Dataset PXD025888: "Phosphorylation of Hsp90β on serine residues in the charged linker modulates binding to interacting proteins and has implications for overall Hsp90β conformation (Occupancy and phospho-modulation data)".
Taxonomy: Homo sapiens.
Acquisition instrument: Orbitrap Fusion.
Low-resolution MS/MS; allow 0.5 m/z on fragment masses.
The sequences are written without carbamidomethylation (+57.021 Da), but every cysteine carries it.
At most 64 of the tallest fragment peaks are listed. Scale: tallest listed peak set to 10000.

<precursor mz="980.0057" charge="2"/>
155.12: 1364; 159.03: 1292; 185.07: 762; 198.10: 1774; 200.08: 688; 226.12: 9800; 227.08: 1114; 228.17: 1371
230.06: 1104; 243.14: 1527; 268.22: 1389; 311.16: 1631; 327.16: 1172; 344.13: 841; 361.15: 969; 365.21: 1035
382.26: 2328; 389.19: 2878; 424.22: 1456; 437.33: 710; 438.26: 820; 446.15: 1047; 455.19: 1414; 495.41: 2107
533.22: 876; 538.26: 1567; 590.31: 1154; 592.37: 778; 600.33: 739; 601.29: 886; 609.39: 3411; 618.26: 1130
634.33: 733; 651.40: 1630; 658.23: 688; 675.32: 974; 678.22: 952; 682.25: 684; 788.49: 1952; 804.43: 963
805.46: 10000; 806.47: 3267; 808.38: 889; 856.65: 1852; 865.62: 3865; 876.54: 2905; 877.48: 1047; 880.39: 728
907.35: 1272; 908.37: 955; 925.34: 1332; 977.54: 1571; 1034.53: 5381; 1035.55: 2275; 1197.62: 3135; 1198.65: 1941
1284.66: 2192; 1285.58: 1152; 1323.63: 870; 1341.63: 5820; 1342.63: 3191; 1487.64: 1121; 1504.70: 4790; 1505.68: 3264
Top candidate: TGAPQYGSYGTAPVNLNIK[+8.0142]
Match confidence: 0.99
PTMs: a heavy SILAC label on K19
Monoisotopic mass: 1957.9989 Da
Precursor mass error: -1.0 ppm
Backbone bonds with an ion: 16 of 18
Source protein: Pre-mRNA 3'-end-processing factor FIP1 (FIP1L1, Q6UN15)
Residues the ladder does not order: T1-G2, P13-V14
Annotated peaks:
m/z 805.46: y7
m/z 1341.63: y13
m/z 1034.53: y10
m/z 1504.70: y14
m/z 865.62: y16^2+
m/z 609.39: y5
m/z 806.47: y7 iso1
m/z 1505.68: y14 iso1
m/z 1342.63: y13 iso1
m/z 1197.62: y11
m/z 876.54: y8
m/z 382.26: y3
m/z 1035.55: y10 iso1
m/z 1284.66: y12
m/z 495.41: y4
m/z 788.49: y7-NH3
m/z 1198.65: y11 iso1
m/z 977.54: y9
m/z 455.19: b5
m/z 268.22: y2
m/z 155.12: y1
m/z 925.34: b9
m/z 159.03: b2
m/z 907.35: b9-H2O
m/z 327.16: b4
m/z 590.31: a6 or y11-H2O^2+
m/z 1285.58: y12 iso1
m/z 618.26: b6
m/z 1487.64: y14-NH3
m/z 230.06: b3
m/z 877.48: y8 iso1
m/z 365.21: y3-NH3
m/z 675.32: b7
m/z 601.29: b6-NH3
m/z 1323.63: y13-H2O
m/z 438.26: b5-NH3
m/z 592.37: y5-NH3
m/z 600.33: b6-H2O
m/z 437.33: b5-H2O
m/z 658.23: b7-NH3